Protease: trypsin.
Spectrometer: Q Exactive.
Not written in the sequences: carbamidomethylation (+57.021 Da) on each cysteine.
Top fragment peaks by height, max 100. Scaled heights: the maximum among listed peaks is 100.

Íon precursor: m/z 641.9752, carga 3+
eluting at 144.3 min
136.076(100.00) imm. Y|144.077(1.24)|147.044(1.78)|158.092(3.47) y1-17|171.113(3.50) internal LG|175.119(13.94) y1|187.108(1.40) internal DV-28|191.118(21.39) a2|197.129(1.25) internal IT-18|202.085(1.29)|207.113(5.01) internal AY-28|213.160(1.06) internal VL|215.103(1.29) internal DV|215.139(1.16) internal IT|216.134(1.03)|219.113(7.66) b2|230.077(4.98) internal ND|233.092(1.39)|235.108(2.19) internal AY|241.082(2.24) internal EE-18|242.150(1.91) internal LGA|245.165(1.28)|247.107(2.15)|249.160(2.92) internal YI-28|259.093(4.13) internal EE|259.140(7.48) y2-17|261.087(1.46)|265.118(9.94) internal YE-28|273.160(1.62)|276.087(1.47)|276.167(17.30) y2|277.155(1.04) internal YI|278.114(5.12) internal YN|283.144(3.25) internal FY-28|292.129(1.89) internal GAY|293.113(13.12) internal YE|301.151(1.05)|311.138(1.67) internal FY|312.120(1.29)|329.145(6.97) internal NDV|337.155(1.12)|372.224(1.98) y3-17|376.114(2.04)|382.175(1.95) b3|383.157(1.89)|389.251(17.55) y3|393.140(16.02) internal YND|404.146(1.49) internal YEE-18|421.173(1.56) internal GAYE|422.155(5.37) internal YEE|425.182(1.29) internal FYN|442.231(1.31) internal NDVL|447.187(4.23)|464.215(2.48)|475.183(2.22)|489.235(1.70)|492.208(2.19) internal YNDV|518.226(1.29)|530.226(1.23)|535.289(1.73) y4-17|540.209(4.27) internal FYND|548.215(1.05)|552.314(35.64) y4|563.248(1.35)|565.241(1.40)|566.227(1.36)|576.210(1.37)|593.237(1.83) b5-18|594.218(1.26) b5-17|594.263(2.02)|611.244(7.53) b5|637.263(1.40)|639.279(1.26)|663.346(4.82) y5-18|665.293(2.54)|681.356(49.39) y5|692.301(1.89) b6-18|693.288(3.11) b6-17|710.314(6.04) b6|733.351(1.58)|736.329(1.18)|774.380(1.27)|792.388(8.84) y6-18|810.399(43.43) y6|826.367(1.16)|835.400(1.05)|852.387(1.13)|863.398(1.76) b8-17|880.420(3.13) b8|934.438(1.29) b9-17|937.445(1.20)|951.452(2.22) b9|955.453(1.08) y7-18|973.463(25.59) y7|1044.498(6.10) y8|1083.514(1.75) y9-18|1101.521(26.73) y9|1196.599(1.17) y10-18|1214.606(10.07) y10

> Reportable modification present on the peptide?
No, nothing to report.

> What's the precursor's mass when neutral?
By the relation M = (m/z − 1.00728) × 3, M is 1922.904 Da.

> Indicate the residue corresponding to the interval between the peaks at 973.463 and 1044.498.
The gap is 71.035, which matches alanine (A), residue mass 71.037.

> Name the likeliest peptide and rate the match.
AFYNDVLGAYEEYITR
How sure: 99%
Close rivals: nothing close

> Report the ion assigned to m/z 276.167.
The peak at m/z 276.167 is the ion y2, which here means the last 2 residues (TR), charge 1+.